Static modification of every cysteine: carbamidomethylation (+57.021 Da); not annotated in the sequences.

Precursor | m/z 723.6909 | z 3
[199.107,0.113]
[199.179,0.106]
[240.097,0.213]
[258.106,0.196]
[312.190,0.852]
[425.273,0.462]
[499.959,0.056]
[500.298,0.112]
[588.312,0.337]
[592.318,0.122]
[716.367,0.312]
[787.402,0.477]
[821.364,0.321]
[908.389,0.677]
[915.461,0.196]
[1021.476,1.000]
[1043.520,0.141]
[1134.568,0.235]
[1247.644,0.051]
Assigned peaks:
b2-H2O+: 240.097
b2+: 258.106
y5+: 588.312
y6+: 716.367
y7+: 787.402
y8+: 915.461
y9+: 1043.520
Candidate sequences:
#1 EQLQQATQAQQQAQGDLQR (highly likely, 90%)
Molecular formula: C87H145N31O34
Theoretical neutral mass: 2168.0570 Da
Bonds covered: 6 of 18
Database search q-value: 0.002
Protein's organism: Pseudomonas putida
Measured neutral mass: 2168.051 Da
Residues the ladder does not order: E1-Q2, L3-Q10, G15-R19

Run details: Biological source: Pseudomonas putida KT2440. Experimental condition: strain: PaW85 (KT2440 isogenic); material: whole cells; genotype: rluA deletion; medium: M9 glucose + casamino acids; time: mid-log phase. Digestion enzyme: trypsin. Instrument for these spectra: LTQ Orbitrap XL.